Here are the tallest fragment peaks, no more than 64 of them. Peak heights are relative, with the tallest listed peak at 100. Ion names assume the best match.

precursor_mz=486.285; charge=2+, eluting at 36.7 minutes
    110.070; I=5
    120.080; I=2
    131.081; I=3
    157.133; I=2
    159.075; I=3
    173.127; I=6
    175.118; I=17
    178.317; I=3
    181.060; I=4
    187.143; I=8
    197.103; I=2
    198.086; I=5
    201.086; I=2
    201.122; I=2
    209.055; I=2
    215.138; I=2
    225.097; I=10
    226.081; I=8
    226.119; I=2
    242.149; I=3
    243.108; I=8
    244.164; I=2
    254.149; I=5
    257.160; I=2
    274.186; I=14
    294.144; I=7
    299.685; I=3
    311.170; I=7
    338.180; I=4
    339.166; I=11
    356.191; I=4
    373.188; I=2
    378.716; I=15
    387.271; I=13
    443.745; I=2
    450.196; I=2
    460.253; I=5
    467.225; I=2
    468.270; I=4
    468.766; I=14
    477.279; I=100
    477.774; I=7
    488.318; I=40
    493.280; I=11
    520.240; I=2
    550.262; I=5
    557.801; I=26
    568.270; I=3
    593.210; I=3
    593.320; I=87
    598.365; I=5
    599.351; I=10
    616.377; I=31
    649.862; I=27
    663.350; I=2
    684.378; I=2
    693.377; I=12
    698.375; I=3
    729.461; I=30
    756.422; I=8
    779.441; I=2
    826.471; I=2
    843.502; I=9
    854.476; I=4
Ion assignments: 175.118 = y1 | 274.186 = y2 | 387.271 = y3 | 488.318 = y4 | 616.377 = y5 | 729.461 = y6 | 843.502 = y7 | 243.108 = b2 | 356.191 = b3 | 698.375 = b6 | 257.160 = y2-NH3 | 598.365 = y5-H2O | 599.351 = y5-NH3 | 299.685 = y5-H2O 2+ | 826.471 = y7-NH3 | 225.097 = b2-H2O | 226.081 = b2-NH3 | 338.180 = b3-H2O | 339.166 = b3-NH3 | 467.225 = b4-NH3 | 568.270 = b5-NH3 | 779.441 = b7-H2O | 477.279 = precursor-H2O 2+ | 477.774 = precursor-NH3 2+ | 187.143 = int(TI-CO) | 215.138 = int(TI) | 242.149 = int(LQ)
Putative IDs: {"QNLQTIVR": "99%"}
Modifications: none; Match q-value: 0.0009

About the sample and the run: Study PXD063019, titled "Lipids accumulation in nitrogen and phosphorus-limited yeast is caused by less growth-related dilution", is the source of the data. The study's record names Yarrowia lipolytica and Rhodotorula toruloides. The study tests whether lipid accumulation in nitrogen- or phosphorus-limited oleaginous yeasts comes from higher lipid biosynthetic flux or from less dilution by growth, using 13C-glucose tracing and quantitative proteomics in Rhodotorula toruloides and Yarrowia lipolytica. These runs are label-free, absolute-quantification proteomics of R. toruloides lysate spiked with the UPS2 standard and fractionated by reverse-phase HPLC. Sample details: strain: IFO0880; material: cells; method: label-free data-dependent acquisition, Orbitrap Fusion Lumos. The proteins underwent trypsin digestion. Precursor fragmentation: HCD.